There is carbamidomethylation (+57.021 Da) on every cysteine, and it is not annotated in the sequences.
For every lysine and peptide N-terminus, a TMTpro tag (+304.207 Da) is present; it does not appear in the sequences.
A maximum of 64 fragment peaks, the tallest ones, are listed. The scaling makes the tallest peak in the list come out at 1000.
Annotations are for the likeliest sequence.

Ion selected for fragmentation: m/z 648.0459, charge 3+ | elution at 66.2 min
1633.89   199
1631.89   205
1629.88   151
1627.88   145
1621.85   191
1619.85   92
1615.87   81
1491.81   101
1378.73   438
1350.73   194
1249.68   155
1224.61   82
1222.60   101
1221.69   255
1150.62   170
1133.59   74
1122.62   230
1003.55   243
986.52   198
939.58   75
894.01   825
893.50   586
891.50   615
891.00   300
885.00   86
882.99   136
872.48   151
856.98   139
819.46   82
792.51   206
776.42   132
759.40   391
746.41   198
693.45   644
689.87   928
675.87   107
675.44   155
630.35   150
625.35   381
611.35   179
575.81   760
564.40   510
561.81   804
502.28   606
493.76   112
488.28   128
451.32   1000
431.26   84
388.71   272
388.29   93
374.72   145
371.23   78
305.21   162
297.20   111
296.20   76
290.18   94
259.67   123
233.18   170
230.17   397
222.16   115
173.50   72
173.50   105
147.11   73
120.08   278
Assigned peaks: immonium F 120.08, b2++ 259.67, cleaved tag 305.21, b4++ 388.71, y1 451.32, b6-NH3++ 493.76, b6++ 502.28, y2 564.40, b7++ 575.81, b8++ 625.35, b3-NH3 630.35, y3-H2O 675.44, b9++ 689.87, y3 693.45, b10++ 746.41, b4-NH3 759.40, b4 776.42, y4 792.51, b5-NH3 872.48, y5 939.58, b6-NH3 986.52, b6 1003.55, a7 1122.62, b7-NH3 1133.59, b7 1150.62, a8 1221.69, b8 1249.68, a9 1350.73, b9 1378.73, b10 1491.81
Putative IDs:
1. GREEINFVEIK	high
Formula: C75[13C]14H146N18[15N]4O25; Precursor mass error: -1.1 ppm; Source protein: Papillary renal cell carcinoma (Translocation-associated) (Predicted) (Prcc, A0A9K3Y8G4); Residues whose order the peaks leave open: G1-R2, I5-N6

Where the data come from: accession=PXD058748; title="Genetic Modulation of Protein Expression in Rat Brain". Organism of origin: Rattus norvegicus. Experimental condition: material: whole brain. The digestion used trypsin. Measured on Orbitrap Fusion (HCD).